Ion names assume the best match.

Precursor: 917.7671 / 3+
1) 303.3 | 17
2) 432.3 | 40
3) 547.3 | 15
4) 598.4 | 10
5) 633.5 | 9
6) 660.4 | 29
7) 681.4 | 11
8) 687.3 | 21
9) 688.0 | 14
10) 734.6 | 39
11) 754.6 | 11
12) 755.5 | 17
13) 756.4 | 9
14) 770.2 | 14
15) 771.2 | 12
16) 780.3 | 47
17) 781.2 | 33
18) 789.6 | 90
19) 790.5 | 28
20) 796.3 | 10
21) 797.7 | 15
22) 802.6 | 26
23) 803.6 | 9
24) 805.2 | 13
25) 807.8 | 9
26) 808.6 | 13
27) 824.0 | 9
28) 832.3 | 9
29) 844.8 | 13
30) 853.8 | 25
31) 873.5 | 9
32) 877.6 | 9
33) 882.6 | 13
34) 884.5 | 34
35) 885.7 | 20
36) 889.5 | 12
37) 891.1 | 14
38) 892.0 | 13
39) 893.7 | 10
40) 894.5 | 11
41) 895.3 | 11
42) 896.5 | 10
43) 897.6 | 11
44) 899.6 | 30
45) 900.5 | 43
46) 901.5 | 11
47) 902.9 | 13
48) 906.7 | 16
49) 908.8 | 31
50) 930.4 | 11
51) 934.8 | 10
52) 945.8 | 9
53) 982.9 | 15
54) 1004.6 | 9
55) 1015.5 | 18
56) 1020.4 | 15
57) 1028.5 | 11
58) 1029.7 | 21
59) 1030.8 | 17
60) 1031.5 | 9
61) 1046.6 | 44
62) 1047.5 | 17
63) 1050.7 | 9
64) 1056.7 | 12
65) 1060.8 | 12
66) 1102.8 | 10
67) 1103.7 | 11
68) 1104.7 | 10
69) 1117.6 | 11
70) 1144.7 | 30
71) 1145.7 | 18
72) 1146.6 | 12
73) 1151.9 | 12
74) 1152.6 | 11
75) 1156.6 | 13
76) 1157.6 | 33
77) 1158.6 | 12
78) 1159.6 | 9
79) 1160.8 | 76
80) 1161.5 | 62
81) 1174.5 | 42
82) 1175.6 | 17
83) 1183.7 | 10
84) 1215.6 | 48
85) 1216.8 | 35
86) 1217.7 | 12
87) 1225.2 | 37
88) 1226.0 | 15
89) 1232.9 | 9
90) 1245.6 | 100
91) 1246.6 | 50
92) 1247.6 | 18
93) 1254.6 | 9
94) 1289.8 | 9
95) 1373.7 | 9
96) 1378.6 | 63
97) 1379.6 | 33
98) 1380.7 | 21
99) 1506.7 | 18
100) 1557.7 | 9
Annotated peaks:
  303.3 y2 +QR
  432.3 y3 +E
  547.3 y4 +D
  660.4 y5 +L
  1174.5 y9
  1245.6 y10 +A
  1373.7 y11 +K
  687.3 y11(2+)
  934.8 y15(2+)
  755.5 b6
  884.5 b7 +E
  1015.5 b8 +M
  1144.7 b9 +E
  1215.6 b10 +A
  1378.6 b11 +Y
  1506.7 b12 +K
  789.6 b13(2+) +A
  1160.8 b19(2+)
  1225.2 b20(2+) +E
  1028.5 y8-H2O
  1157.6 y9-NH3
  598.4 a5
  1046.6 y8 or b17(2+)
  756.4 b6+i
  885.7 b7+i
  1145.7 b9+i
  1158.6 y9-NH3+i
  1175.6 y9+i
  1216.8 b10+i
  1246.6 y10+i
  1379.6 b11+i
Candidate peptides:
* IRELNEEMEAYKAQQEELDEQR (prob. 99%)
PTMs: none
Formula: C114H183N33O44S
Mass error: -0.8 ppm
Intensity explained: 49%
Bonds covered: 12 of 21
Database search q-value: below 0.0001
Neutral mass: 2750.279 Da
Order taken from the database: I1-E6, Q14-E17, Q21-R22

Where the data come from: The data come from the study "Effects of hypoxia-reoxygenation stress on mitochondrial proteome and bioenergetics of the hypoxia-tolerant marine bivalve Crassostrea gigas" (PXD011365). The sample under study is from Magallana gigas. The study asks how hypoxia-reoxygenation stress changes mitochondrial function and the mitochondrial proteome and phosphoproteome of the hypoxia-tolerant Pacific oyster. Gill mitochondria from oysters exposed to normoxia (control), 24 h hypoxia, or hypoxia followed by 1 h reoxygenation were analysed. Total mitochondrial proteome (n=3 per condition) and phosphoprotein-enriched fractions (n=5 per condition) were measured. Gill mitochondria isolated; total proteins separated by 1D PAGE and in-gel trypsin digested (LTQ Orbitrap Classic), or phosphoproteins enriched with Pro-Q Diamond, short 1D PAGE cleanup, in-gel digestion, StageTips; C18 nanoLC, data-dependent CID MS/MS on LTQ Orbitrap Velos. Sample details: material: gill mitochondria; extract: phosphoprotein-enriched mitochondrial proteins. The proteins underwent trypsin digestion. Low-resolution MS/MS; allow 0.5 m/z on fragment masses.